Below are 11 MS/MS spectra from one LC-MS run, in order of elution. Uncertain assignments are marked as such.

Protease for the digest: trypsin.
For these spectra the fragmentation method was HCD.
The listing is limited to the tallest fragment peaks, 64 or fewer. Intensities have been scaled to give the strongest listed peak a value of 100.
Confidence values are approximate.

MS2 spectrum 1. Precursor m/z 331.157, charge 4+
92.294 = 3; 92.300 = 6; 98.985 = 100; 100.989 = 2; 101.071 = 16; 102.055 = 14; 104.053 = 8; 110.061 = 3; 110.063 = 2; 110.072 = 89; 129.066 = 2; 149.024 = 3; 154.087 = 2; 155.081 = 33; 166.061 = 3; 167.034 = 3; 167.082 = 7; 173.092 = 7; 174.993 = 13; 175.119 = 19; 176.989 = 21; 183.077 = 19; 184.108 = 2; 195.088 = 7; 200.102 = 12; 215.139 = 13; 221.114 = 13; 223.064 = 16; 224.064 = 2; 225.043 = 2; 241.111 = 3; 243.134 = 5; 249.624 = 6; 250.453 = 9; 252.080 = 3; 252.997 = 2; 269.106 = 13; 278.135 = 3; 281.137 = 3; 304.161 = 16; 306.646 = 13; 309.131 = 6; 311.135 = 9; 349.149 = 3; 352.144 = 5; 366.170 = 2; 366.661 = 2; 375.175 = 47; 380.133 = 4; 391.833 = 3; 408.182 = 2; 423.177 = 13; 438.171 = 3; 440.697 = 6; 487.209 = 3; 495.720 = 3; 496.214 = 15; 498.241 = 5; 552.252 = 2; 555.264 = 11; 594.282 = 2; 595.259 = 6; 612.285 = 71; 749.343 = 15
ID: IEAQMHGGGHER, 0.99
Chemical formula: C53H84N20O18S
Ion assignments: {"101.071": "immonium Q", "102.055": "immonium E", "104.053": "immonium M", "110.072": "immonium H", "175.119": "y1", "195.088": "int HG", "200.102": "int AQ", "215.139": "a2", "221.114": "y3^2+", "241.111": "y4-NH3^2+", "243.134": "b2", "249.624": "y4^2+", "250.453": "y7^3+", "269.106": "int MH", "278.135": "y5^2+", "304.161": "y2", "306.646": "y6^2+", "309.131": "int HGGG", "366.170": "y7-H2O^2+", "366.661": "y7-NH3^2+", "375.175": "y7^2+", "440.697": "y8^2+", "495.720": "y9-H2O^2+", "496.214": "y9-NH3^2+", "498.241": "y4", "555.264": "y5", "595.259": "y6-NH3", "612.285": "y6", "749.343": "y7"}

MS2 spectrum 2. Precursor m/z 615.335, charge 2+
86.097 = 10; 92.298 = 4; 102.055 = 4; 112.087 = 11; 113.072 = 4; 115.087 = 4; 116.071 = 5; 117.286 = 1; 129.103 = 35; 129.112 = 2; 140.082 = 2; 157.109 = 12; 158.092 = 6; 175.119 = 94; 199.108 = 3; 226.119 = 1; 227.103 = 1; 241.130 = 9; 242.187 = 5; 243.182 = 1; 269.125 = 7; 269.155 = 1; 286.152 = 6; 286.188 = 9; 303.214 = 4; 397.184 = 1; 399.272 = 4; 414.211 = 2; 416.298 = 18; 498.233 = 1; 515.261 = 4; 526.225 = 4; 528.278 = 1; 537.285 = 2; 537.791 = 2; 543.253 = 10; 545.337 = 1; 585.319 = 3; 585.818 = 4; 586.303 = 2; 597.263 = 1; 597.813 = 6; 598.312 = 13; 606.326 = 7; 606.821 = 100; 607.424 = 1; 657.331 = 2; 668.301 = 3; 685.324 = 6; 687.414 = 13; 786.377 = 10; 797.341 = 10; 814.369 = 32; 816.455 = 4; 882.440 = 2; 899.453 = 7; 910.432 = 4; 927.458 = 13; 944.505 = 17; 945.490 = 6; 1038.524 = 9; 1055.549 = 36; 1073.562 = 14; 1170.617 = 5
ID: REQEAAELKR, 0.99
Chemical formula: C50H88N18O18
Ion assignments: {"86.097": "immonium L/I", "102.055": "immonium E", "112.087": "immonium R-NH3", "129.112": "a1", "157.109": "y1-H2O", "158.092": "y1-NH3", "175.119": "y1", "242.187": "int LK", "269.125": "b2-NH3", "286.152": "b2", "286.188": "y2-NH3", "303.214": "y2", "397.184": "b3-NH3", "399.272": "y3-NH3", "414.211": "b3", "416.298": "y3", "515.261": "a4", "526.225": "b4-NH3", "528.278": "b9^2+", "537.285": "y9^2+", "537.791": "y9^2+ iso1", "543.253": "b4", "545.337": "y4", "597.263": "b5-NH3", "606.326": "precursor-H2O^2+", "606.821": "precursor-NH3^2+", "657.331": "a6", "668.301": "b6-NH3", "685.324": "b6", "687.414": "y6", "786.377": "a7", "797.341": "b7-NH3", "814.369": "b7", "816.455": "y7", "899.453": "a8", "910.432": "b8-NH3", "927.458": "b8", "944.505": "y8", "1038.524": "b9-NH3", "1055.549": "b9", "1073.562": "y9"}

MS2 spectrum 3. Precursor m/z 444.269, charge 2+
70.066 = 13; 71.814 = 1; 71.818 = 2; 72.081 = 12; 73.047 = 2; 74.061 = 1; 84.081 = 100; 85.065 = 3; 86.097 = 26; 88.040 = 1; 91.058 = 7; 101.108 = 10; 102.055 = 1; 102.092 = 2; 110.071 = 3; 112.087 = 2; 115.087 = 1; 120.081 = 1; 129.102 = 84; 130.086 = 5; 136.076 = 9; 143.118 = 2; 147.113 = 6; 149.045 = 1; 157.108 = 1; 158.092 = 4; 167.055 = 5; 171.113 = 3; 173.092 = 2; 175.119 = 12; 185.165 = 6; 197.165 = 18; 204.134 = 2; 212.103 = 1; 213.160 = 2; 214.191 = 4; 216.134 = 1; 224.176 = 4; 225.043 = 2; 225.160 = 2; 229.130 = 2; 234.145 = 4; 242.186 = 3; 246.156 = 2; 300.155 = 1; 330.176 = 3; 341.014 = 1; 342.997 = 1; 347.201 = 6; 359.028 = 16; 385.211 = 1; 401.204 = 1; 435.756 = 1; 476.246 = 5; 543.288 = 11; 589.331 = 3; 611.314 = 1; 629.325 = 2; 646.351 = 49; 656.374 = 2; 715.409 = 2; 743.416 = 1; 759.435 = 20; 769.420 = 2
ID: KIGLETAR, 0.99
Chemical formula: C38H70N12O12
Ion assignments: {"74.061": "immonium T", "84.081": "immonium K-NH3", "86.097": "immonium L/I", "101.108": "a1", "102.055": "immonium E", "112.087": "immonium R-NH3", "157.108": "y1-H2O", "158.092": "y1-NH3", "175.119": "y1", "214.191": "a2", "224.176": "b2-H2O", "225.160": "b2-NH3", "229.130": "y2-NH3", "242.186": "b2", "246.156": "y2", "300.155": "int GLE", "330.176": "y3-NH3", "347.201": "y3", "401.204": "int GLET", "435.756": "precursor-NH3^2+", "476.246": "y4", "589.331": "y5", "629.325": "y6-NH3", "646.351": "y6", "759.435": "y7"}

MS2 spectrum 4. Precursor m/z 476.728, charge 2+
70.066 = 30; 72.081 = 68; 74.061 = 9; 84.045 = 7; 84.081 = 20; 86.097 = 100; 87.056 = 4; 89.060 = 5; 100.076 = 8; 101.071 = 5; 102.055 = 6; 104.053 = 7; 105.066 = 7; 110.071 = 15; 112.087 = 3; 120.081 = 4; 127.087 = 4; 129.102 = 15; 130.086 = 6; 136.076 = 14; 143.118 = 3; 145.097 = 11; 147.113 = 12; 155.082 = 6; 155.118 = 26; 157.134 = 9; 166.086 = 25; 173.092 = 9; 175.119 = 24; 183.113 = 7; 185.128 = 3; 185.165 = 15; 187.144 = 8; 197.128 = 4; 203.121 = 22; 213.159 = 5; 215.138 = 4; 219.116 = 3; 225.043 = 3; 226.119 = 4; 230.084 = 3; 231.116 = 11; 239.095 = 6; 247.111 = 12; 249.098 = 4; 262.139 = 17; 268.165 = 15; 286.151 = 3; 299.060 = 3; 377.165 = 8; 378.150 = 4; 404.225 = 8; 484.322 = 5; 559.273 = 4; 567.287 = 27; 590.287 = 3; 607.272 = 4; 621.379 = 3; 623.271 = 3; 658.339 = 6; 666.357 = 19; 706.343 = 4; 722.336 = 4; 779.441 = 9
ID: VM[Oxidation]VMVDDK, 0.65; alternatively VMVM[Oxidation]VDDK, 0.35
Ion assignments (best match): {"72.081": "immonium V", "84.081": "immonium K-NH3", "104.053": "immonium M", "129.102": "y1-H2O", "130.086": "y1-NH3", "147.113": "y1", "183.113": "b2-CH4SO", "219.116": "a2", "247.111": "b2", "262.139": "y2", "377.165": "y3", "607.272": "y5", "706.343": "y6"}

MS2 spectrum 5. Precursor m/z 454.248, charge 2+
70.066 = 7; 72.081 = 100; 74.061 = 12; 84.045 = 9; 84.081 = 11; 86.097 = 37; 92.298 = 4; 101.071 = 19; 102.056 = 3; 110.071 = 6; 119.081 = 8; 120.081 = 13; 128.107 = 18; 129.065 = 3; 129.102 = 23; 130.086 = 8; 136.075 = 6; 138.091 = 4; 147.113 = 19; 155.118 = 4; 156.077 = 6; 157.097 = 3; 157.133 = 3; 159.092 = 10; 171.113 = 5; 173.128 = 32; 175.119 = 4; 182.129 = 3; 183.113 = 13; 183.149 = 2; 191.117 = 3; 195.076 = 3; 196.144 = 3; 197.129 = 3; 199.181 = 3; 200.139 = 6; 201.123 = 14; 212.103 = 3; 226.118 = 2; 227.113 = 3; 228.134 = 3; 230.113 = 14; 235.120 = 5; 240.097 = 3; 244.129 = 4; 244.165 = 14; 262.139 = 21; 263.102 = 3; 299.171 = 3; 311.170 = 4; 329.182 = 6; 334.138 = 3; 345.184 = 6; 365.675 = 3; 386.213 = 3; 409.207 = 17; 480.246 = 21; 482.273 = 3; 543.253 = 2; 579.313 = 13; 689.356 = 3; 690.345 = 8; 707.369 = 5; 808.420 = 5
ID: VTQVAFDK, 0.99
Chemical formula: C41H66N10O13
Ion assignments: {"72.081": "immonium V", "74.061": "immonium T", "84.045": "immonium Q-NH3", "84.081": "immonium K-NH3", "101.071": "immonium Q", "120.081": "immonium F", "129.102": "y1-H2O", "130.086": "y1-NH3", "147.113": "y1", "171.113": "int VA", "173.128": "a2", "183.113": "b2-H2O", "200.139": "int QV-CO", "201.123": "b2", "212.103": "int TQ-H2O", "228.134": "int QV", "230.113": "int TQ", "244.129": "y2-H2O", "262.139": "y2", "263.102": "int FD", "299.171": "int QVA", "311.170": "b3-H2O", "329.182": "b3", "334.138": "int AFD", "345.184": "y6-H2O^2+", "409.207": "y3", "480.246": "y4", "579.313": "y5", "689.356": "y6-H2O", "690.345": "y6-NH3", "707.369": "y6", "808.420": "y7"}

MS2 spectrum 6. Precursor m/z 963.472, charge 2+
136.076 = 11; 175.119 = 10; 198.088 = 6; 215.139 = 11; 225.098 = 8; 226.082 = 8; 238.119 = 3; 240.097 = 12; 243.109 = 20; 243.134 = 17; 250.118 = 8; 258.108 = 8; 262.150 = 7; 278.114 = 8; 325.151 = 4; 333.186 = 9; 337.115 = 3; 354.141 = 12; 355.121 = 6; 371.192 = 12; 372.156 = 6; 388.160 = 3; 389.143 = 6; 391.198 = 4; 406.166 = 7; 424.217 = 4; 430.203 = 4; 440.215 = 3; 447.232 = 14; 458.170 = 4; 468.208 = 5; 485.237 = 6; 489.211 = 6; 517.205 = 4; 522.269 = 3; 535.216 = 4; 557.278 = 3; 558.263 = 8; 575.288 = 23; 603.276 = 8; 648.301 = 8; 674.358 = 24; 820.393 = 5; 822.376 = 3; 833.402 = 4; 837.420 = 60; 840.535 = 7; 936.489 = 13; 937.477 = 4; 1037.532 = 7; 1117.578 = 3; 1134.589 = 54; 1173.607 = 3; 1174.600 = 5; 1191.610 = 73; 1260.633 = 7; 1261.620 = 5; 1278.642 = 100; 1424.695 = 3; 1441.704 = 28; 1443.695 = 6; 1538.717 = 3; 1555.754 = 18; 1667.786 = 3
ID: IEQNYSGPTVYVQNASR, 0.99
Chemical formula: C83H128N24O29
Ion assignments: {"136.076": "immonium Y", "175.119": "y1", "215.139": "a2", "240.097": "int EQ-H2O", "243.109": "int QN", "243.134": "b2", "250.118": "int NY-CO", "258.108": "int EQ", "262.150": "y2", "278.114": "int NY", "333.186": "y3", "371.192": "b3", "391.198": "int YVQ", "430.203": "y4-NH3", "447.232": "y4", "468.208": "b4-NH3", "485.237": "b4", "535.216": "int EQNY", "557.278": "y5-H2O", "558.263": "y5-NH3", "575.288": "y5", "648.301": "b5", "674.358": "y6", "820.393": "y7-NH3", "833.402": "y15-H2O^2+", "837.420": "y7", "936.489": "y8", "1037.532": "y9", "1134.589": "y10", "1173.607": "y11-H2O", "1191.610": "y11", "1260.633": "y12-H2O", "1261.620": "y12-NH3", "1278.642": "y12", "1441.704": "y13", "1538.717": "y14-NH3", "1555.754": "y14"}

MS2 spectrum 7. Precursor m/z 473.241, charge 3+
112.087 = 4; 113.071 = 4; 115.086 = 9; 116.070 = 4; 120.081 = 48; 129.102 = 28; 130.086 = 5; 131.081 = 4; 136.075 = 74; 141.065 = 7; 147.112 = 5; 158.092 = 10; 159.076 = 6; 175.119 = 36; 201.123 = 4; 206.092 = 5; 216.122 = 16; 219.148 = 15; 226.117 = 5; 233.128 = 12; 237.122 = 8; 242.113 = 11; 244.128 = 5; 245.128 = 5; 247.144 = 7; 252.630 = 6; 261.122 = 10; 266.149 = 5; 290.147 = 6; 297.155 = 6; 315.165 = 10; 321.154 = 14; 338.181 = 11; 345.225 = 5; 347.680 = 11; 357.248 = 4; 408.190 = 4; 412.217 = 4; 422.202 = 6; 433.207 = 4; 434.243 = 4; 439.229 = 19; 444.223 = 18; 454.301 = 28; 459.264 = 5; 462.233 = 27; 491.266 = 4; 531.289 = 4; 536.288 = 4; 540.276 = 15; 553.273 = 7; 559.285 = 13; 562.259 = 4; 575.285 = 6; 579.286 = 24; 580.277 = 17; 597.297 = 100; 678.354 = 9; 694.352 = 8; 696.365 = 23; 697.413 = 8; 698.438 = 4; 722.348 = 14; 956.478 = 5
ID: KDAFPYVGTTYR, 0.95
Chemical formula: C66H96N16O19
Ion assignments: {"112.087": "immonium R-NH3", "120.081": "immonium F", "131.081": "int GT-CO", "136.075": "immonium Y", "141.065": "int GT-H2O", "158.092": "y1-NH3", "159.076": "int GT", "175.119": "y1", "226.117": "b2-H2O", "233.128": "int PY-CO", "244.128": "b2", "245.128": "int FP", "261.122": "int PY", "290.147": "y5-H2O^2+", "297.155": "b3-H2O", "315.165": "b3", "321.154": "y2-NH3", "338.181": "y2", "408.190": "int FPY", "422.202": "y3-NH3", "439.229": "y3", "444.223": "b4-H2O", "462.233": "b4", "531.289": "a5", "540.276": "y4", "559.285": "b5", "579.286": "y5-H2O", "597.297": "y5", "678.354": "y6-H2O", "694.352": "a6", "696.365": "y6", "722.348": "b6", "956.478": "y8"}

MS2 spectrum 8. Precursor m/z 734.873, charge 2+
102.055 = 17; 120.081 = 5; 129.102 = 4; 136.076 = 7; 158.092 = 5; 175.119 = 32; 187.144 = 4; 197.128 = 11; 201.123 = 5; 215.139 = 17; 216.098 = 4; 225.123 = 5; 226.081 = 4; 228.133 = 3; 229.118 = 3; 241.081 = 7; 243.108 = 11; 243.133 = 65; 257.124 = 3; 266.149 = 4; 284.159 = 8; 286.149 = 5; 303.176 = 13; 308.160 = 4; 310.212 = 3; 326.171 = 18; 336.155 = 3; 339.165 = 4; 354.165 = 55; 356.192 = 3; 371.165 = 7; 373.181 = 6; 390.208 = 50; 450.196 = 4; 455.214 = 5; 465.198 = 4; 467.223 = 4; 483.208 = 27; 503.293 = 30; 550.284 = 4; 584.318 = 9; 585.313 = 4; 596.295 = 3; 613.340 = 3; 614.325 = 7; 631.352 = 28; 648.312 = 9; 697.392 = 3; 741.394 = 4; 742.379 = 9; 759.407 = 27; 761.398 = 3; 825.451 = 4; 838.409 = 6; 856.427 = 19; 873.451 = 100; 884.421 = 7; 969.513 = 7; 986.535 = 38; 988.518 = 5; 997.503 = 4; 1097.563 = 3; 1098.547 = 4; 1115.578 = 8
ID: [Gln->pyro-Glu]-QELEINQQLSQR, 0.99
Chemical formula: C61H101N19O23
Ion assignments: {"102.055": "immonium E", "158.092": "y1-NH3", "175.119": "y1", "201.123": "int LS", "215.139": "int EL-CO", "216.098": "int SQ", "225.123": "int EL-H2O", "228.133": "int IN", "241.081": "b2", "243.108": "int NQ", "243.133": "int EL", "257.124": "int QQ", "286.149": "y2-NH3", "303.176": "y2", "326.171": "a3", "336.155": "b3-H2O", "354.165": "b3", "356.192": "int INQ", "371.165": "int NQQ", "373.181": "y3-NH3", "390.208": "y3", "455.214": "a4", "465.198": "b4-H2O", "483.208": "b4", "503.293": "y4", "596.295": "b5", "613.340": "y5-H2O", "614.325": "y5-NH3", "631.352": "y5", "741.394": "y6-H2O", "742.379": "y6-NH3", "759.407": "y6", "856.427": "y7-NH3", "873.451": "y7", "969.513": "y8-NH3", "986.535": "y8", "1097.563": "y9-H2O", "1098.547": "y9-NH3", "1115.578": "y9"}

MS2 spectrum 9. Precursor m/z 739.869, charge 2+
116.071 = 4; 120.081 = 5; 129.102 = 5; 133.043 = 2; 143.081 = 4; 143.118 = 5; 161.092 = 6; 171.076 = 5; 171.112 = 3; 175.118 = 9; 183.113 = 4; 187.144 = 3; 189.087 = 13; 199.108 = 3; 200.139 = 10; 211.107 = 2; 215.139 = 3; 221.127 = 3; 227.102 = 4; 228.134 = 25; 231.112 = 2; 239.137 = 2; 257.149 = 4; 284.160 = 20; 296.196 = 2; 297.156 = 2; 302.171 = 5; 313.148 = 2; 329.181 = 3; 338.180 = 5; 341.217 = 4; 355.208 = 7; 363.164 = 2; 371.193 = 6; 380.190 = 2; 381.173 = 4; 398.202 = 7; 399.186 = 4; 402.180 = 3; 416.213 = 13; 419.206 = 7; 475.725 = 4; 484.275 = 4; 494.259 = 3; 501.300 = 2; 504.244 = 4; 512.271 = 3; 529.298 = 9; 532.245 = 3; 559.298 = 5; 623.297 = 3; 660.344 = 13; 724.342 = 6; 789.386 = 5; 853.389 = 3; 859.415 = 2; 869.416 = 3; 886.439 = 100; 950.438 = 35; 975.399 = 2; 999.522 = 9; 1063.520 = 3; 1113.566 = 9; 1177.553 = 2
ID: STLNLPETGFPM[Oxidation]R, 0.99
Chemical formula: C64H103N17O21S
Ion assignments: {"120.081": "immonium F", "161.092": "a2", "171.076": "b2-H2O", "175.118": "y1", "189.087": "b2", "284.160": "b3-H2O", "302.171": "b3", "329.181": "int TLN", "341.217": "int LNL", "355.208": "y3-CH4SO", "398.202": "b4-H2O", "399.186": "b4-NH3", "402.180": "y3-NH3", "416.213": "b4", "419.206": "y3", "475.725": "y8^2+", "501.300": "a5", "512.271": "b5-NH3", "529.298": "b5", "559.298": "y5-CH4SO", "623.297": "y5", "660.344": "y6-CH4SO", "724.342": "y6", "789.386": "y7-CH4SO", "853.389": "y7", "886.439": "y8-CH4SO", "950.438": "y8", "999.522": "y9-CH4SO", "1063.520": "y9", "1113.566": "y10-CH4SO"}

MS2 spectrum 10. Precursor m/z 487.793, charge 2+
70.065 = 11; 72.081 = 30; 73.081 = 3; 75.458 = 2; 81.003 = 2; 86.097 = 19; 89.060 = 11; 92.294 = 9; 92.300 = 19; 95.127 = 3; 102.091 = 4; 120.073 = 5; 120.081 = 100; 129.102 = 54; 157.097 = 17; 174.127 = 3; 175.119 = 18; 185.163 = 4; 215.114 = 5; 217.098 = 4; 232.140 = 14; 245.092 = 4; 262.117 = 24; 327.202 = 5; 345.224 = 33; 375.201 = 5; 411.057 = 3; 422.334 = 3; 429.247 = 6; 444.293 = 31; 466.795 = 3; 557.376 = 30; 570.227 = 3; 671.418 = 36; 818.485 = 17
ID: GVFNLVLGR, 0.99
Chemical formula: C45H75N13O11
Ion assignments: {"72.081": "immonium V", "86.097": "immonium L/I", "120.081": "immonium F", "129.102": "a2", "157.097": "b2", "175.119": "y1", "215.114": "y2-NH3", "232.140": "y2", "262.117": "int FN", "327.202": "int NLV", "345.224": "y3", "375.201": "int FNL", "444.293": "y4", "557.376": "y5", "671.418": "y6", "818.485": "y7"}

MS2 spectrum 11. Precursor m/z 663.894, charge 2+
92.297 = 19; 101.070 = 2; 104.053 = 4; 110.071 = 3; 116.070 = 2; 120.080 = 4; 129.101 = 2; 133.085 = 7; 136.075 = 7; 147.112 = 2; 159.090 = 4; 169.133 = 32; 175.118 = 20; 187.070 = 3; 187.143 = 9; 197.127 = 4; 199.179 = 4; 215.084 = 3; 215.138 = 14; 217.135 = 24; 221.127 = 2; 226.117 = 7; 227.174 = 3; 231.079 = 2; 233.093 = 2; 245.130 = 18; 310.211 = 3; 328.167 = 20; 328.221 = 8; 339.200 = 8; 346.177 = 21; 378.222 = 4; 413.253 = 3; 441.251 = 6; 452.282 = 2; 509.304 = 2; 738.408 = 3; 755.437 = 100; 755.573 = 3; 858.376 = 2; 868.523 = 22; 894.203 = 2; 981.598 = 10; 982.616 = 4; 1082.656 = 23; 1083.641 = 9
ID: LMTLLPQLLER, 0.99
Chemical formula: C60H107N15O16S
Ion assignments: {"101.070": "immonium Q", "104.053": "immonium M", "175.118": "y1", "187.143": "int TL-CO", "197.127": "int TL-H2O", "199.179": "int LL-CO", "215.084": "int MT-H2O", "215.138": "int TL", "217.135": "a2", "226.117": "int PQ", "227.174": "int LL", "233.093": "int MT", "245.130": "b2", "310.211": "int TLL-H2O", "328.167": "b3-H2O", "328.221": "int TLL", "339.200": "int LPQ", "346.177": "b3", "378.222": "y6^2+", "441.251": "b4-H2O", "452.282": "int LLPQ", "738.408": "y6-NH3", "755.437": "y6", "868.523": "y7", "981.598": "y8", "1082.656": "y9"}